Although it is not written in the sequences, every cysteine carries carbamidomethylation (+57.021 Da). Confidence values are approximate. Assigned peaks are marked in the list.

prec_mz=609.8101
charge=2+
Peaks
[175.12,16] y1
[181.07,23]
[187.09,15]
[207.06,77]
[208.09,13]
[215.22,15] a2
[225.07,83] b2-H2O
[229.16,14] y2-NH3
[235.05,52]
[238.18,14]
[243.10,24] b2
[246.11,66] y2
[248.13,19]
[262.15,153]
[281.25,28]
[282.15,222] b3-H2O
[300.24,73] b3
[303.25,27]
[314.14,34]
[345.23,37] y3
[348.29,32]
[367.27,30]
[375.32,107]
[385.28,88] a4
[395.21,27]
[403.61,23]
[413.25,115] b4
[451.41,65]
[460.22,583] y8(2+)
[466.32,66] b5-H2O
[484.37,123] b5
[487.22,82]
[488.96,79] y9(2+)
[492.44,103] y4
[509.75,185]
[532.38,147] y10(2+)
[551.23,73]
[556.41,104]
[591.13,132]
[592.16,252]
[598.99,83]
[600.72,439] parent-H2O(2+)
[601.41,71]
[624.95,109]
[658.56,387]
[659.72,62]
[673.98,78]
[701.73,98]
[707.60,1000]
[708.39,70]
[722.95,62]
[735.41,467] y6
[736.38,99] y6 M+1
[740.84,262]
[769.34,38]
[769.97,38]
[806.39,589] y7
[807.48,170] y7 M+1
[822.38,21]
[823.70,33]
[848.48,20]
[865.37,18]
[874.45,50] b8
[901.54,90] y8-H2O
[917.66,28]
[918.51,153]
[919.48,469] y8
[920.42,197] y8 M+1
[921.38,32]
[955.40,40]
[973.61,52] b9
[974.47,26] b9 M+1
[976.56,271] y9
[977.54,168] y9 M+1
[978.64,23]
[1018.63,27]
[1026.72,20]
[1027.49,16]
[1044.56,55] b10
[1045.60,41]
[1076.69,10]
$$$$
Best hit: (+42.01)-LSGLADQM(+15.99)VAR - 80% / something else - 20%
Measured neutral mass: 1217.606 Da

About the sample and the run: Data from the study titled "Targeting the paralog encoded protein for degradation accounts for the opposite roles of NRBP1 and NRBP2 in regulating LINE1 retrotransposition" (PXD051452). Taxonomy: Homo sapiens. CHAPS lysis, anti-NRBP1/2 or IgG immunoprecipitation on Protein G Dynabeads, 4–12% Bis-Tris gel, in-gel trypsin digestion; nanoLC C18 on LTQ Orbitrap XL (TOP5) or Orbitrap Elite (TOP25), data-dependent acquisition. Conditions of this sample: strain: MCF-7; material: cells; extract: immunoprecipitate, in-gel trypsin digest. Enzyme used for proteolysis: trypsin. MS2 resolution: low (0.5 m/z tolerance).